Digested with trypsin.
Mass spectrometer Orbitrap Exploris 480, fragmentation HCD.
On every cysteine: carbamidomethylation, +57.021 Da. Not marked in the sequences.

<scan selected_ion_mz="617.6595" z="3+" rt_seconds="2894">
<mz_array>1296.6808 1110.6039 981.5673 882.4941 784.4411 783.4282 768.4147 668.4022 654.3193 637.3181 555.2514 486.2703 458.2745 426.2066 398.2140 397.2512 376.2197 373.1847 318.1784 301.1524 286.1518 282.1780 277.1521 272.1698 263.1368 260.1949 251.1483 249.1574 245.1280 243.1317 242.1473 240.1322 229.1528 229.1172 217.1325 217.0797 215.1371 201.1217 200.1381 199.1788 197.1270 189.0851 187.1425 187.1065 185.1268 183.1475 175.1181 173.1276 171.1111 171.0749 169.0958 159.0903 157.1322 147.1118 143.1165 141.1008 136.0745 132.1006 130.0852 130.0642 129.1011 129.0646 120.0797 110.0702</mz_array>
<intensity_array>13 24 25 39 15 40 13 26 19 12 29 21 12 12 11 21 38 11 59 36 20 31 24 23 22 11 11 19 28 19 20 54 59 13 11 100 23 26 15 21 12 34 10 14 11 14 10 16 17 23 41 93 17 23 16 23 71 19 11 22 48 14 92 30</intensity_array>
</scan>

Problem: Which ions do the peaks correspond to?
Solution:
217.0797	b2
159.0903	imm. W
240.1322	int(PAA)
129.1011	y1-H2O
783.4282	y7
882.4941	y8
189.0851	a2
110.0702	imm. H
555.2514	int(PAAWE)
668.4022	y6
981.5673	y9
1110.6039	y10
147.1118	y1
397.2512	y3
654.3193	int(PAAWEV)
768.4147	y14^2
1296.6808	y11
426.2066	int(PAAW)
130.0852	y1-NH3
260.1949	y2

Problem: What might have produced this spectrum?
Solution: {"TDVPAAWEVVDGTIHIK": "99%"}

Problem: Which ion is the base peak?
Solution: The signal at m/z 217.0797 corresponds to b2, namely the first 2 residues (TD), charge 1+.